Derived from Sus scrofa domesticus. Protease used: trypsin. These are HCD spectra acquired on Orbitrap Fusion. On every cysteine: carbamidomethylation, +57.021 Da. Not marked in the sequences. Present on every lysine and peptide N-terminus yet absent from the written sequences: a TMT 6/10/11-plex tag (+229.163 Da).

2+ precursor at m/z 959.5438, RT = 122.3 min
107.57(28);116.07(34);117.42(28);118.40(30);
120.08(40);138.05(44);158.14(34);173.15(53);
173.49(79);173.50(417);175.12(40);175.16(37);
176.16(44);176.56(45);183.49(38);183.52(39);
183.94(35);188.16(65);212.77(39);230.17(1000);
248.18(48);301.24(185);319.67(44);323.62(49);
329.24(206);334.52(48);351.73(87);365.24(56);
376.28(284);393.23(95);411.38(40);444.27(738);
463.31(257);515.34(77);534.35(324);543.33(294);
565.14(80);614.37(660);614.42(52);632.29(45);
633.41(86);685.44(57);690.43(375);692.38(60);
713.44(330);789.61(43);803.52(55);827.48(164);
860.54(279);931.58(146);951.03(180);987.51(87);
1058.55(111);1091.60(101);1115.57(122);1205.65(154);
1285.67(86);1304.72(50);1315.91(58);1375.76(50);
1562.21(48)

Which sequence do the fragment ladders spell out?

Neutral mass 1917.073 Da (precursor m/z 959.5438, 2+).

y series, C-terminal end first, starting from the mass of water plus a proton (19.018):
y1 376.28: +357.26 = K(+229.16)
y2 463.31: +87.03 = S
y3 534.35: +71.04 = A
y4 633.41: +99.06 = V
y5 690.43: +57.02 = G
y6 803.52: +113.09 = L/I
y7 860.54: +57.02 = G
y8 931.58: +71.04 = A
y9 1091.60: +160.02 = C(+57.02)
y10 1205.65: +114.05 = N
y11 1304.72: +99.07 = V
y12 1375.76: +71.04 = A
Remaining mass between the last y ion and MH+: 542.32 = a gap of unknown composition

b ladder, read from the N-terminal end, beginning with a proton (1.007):
b1 329.24: +328.23 = V with the terminal +229.16
b2 444.27: +115.03 = D
b3 543.33: +99.06 = V
b4 614.37: +71.04 = A
b5 713.44: +99.07 = V
b6 827.48: +114.04 = N
b7 987.51: +160.03 = C(+57.02)
b8 1058.55: +71.04 = A
b9 1115.57: +57.02 = G
b11 1285.67: +170.10 = possibly A + V, or G + L/I

Peptide: VDVAVNCAGIGVASK | calculated mass: 1917.076 Da. The ladders do not distinguish L from I.

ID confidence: almost certain
Assigned peaks:
ion	m/z
cleaved tag	230.17
a1	301.24
b1	329.24
y1	376.28
b2	444.27
y2	463.31
a3	515.34
y3	534.35
b3	543.33
b4	614.37
y4	633.41
a5	685.44
y5	690.43
b5	713.44
y6	803.52
b6	827.48
y7	860.54
y8	931.58
p-NH3^2	951.03
b7	987.51
b8	1058.55
y9	1091.60
b9	1115.57
y10	1205.65
b11	1285.67
y11	1304.72
y12	1375.76